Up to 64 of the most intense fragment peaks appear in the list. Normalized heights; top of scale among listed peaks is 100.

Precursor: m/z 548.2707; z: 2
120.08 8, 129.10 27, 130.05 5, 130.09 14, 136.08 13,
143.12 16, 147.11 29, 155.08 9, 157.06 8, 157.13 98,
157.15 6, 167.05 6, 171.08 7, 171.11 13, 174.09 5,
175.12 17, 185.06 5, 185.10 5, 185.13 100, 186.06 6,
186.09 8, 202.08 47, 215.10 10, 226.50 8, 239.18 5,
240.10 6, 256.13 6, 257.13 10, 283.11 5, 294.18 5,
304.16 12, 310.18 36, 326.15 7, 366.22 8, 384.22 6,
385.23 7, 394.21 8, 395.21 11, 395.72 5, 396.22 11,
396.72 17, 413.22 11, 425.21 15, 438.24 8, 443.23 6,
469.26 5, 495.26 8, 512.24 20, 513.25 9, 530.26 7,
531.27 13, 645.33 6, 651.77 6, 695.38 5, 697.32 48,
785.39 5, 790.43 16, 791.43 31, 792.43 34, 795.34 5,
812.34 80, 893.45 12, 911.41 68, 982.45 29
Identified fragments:
147.11,y1
310.18,y2
425.21,y3
512.24,y4
697.32,y6
812.34,y7
911.41,y8
982.45,y9
185.13,b2
129.10,y1-H2O
130.09,y1-NH3
157.13,a2
143.12,internal AV-CO
171.11,internal AV
186.09,internal GQ
215.10,internal VD
136.08,Imm-Y
Candidates, best first:
1) LAVDGQSDYK (99%)
Molecular formula: C47H74N12O18
Theoretical neutral mass: 1094.5244 Da
Error: +2.2 ppm
Share of listed intensity explained: 58%
Neutral mass: 1094.527 Da

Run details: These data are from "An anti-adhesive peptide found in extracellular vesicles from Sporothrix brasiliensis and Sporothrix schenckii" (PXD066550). Taxonomy: Sporothrix sp. Digestion protease: trypsin. Setup: Orbitrap Exploris 480, HCD.